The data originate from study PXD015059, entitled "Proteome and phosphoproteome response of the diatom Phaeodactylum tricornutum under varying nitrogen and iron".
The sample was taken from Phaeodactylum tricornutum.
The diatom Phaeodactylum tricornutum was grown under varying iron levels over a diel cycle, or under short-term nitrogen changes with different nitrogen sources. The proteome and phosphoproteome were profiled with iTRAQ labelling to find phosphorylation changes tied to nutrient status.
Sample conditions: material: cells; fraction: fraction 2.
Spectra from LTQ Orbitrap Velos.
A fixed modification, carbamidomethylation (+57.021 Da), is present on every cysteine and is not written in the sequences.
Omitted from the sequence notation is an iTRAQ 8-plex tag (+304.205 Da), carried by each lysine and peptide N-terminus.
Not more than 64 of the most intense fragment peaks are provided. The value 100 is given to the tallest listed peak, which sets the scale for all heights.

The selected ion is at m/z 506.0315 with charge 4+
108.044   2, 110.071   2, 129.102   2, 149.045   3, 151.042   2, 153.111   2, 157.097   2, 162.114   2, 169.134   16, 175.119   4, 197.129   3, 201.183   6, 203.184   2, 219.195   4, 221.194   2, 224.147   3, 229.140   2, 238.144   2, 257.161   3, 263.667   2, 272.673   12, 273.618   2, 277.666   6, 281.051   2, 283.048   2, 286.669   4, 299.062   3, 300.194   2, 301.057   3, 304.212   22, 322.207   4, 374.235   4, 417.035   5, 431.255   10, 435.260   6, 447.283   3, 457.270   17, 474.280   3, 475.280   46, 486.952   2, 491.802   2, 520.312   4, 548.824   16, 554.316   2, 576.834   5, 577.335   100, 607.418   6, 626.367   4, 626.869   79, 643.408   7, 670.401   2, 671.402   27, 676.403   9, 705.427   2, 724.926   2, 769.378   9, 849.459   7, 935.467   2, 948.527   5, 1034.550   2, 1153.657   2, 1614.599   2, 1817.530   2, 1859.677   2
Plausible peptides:
#1 S[Phospho]TPVVGGGLFDKR | 0.65
#2 ST[Phospho]PVVGGGLFDKR | 0.35
Measured neutral mass: 2020.097 Da
Marked peaks (top candidate): internal-VG-CO 129.102, internal-VG 157.097, internal-PV-CO 169.134, y1 175.119, internal-PV 197.129, y2 2+ 304.212, y4 2+ 435.260, b2-H3PO4 475.280, y5 2+ 491.802, y6 2+ 520.312, y7 2+ 548.824, y8 2+ 577.335, y2 607.418, y9 2+ 626.869, b4-H3PO4 671.402, y10 2+ 676.403, y11 2+ 724.926, b4 769.378, y8 1153.657